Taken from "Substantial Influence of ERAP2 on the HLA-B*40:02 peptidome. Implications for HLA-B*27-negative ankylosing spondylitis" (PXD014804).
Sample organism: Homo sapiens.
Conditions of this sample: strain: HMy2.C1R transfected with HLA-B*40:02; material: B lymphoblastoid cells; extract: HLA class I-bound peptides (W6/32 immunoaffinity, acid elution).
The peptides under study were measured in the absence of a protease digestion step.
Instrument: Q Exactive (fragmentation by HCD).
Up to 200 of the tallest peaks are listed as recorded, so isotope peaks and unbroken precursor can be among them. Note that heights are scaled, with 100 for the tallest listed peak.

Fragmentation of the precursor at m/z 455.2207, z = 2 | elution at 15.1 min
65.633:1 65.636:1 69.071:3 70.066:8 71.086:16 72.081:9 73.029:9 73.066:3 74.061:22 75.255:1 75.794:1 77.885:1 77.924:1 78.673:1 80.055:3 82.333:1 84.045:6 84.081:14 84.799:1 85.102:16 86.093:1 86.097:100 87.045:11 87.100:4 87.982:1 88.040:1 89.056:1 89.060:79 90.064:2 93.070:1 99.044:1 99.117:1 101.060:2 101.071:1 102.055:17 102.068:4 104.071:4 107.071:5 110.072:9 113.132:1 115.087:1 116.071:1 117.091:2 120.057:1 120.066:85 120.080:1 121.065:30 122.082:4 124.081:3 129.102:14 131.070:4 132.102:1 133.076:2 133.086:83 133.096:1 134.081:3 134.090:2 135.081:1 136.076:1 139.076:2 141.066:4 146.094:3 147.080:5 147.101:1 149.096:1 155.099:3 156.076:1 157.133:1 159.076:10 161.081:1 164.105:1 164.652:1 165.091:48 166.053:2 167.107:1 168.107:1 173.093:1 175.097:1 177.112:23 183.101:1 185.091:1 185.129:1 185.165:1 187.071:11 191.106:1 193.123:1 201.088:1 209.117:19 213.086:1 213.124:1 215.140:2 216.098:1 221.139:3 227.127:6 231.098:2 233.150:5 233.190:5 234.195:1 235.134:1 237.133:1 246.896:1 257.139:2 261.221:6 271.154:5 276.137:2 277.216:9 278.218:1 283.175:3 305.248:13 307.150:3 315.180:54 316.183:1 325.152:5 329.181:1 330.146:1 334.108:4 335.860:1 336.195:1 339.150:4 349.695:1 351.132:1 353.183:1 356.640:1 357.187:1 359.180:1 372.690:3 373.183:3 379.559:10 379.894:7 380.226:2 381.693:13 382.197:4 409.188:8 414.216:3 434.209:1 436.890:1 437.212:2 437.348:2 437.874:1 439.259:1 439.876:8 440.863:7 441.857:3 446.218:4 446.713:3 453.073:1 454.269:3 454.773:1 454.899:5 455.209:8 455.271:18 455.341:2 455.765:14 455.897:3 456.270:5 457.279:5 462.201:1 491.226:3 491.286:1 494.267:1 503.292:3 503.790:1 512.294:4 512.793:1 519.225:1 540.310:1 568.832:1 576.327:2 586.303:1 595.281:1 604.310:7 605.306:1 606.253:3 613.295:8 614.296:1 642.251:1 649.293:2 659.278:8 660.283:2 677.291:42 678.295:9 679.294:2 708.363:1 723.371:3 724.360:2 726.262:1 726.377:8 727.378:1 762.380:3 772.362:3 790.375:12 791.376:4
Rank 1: GEM[+15.9949]KGSAIT
How sure: 0.99
Modified residues: oxidation on M3 | Chemical formula: C36H64N10O15S | Theoretical neutral mass: 908.4273 Da | Cleavages seen: 7 of 8 | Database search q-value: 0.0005 | From protein: Large ribosomal subunit protein uL14 (RPL23, P62829) | Residues whose order the peaks leave open: G1-E2
Ion assignments: immonium T at 74.061 | immonium E-H2O at 84.045 | immonium K-NH3 at 84.081 | immonium L/I at 86.097 | immonium L/I isotope at 87.100 | y1-H2O at 102.055 | y1 at 120.066 | a2 at 159.076 | b2 at 187.071 | y2-H2O at 215.140 | int. GSA at 216.098 | y2 at 233.150 | int. GSAI at 329.181 | b7-H2O^2+ at 330.146 | b3 at 334.108 | b7^2+ at 339.150 | y7-H2O^2+ at 353.183 | a4 at 434.209 | precursor-H2O^2+ at 446.218 | precursor-NH3^2+ at 446.713 | b4 at 462.201 | a5 at 491.226 | b5 at 519.225 | b6 at 606.253 | b7-CH4SO at 613.295 | b7-CH4SO isotope at 614.296 | a7 at 649.293 | b7-H2O at 659.278 | b7-H2O isotope at 660.283 | b7 at 677.291 | b7 isotope at 678.295 | b7 2nd isotope at 679.294 | y7 at 723.371 | b8-CH4SO at 726.377 | b8-CH4SO isotope at 727.378 | a8 at 762.380 | b8-H2O at 772.362 | b8 at 790.375 | b8 isotope at 791.376